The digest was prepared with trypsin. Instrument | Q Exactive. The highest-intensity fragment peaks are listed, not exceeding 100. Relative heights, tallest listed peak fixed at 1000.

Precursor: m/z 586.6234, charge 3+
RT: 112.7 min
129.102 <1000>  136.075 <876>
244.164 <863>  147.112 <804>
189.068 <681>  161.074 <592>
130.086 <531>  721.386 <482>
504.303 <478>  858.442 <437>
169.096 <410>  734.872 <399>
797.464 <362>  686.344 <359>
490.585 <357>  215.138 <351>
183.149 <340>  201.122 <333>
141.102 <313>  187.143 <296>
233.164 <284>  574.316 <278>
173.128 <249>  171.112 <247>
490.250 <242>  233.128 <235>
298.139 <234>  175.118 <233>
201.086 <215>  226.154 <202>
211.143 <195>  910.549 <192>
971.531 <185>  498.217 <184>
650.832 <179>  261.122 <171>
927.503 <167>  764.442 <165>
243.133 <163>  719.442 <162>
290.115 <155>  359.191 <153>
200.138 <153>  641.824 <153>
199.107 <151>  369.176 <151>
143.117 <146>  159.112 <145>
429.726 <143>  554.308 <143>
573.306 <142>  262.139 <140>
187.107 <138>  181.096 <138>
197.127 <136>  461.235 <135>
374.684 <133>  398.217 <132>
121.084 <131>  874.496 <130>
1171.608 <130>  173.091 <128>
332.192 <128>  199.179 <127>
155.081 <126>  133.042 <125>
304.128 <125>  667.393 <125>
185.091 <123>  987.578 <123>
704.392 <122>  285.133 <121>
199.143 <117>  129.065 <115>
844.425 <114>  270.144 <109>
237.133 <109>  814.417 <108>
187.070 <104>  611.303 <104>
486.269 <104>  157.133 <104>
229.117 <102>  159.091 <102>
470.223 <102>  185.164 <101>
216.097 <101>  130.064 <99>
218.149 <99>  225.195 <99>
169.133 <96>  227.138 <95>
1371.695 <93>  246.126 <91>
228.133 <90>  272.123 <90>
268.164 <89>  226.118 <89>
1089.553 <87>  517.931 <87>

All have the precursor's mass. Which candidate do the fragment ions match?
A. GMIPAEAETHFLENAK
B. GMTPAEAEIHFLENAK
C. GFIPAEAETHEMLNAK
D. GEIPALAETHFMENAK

GMTPAEAEIHFLENAK, listed as B. How many b and y ions does each candidate match? 9 for A, 17 for B, 5 for C and 5 for D.

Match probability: 99%
Annotation: 129.102 (y1-H2O); 130.086 (y1-NH3); 147.112 (y1); 161.074 (a2); 189.068 (b2); 200.138 (y2-H2O); 201.122 (y2-NH3); 218.149 (y2); 270.144 (TPA internal); 272.123 (AEA internal); 290.115 (b3); 298.139 (PAE internal); 332.192 (y3); 369.176 (PAEA internal); 398.217 (IHF internal); 429.726 (y7^2); 461.235 (y4); 486.269 (y8^2); 490.250 (y13^3); 490.585 (y13^3 M+1); 498.217 (PAEAE internal); 574.316 (y5); 611.303 (PAEAEI internal); 641.824 (y11-H2O^2); 650.832 (y11^2); 686.344 (y12^2); 721.386 (y6); 734.872 (y13^2); 858.442 (y7); 971.531 (y8); 1171.608 (y10); 1371.695 (y12)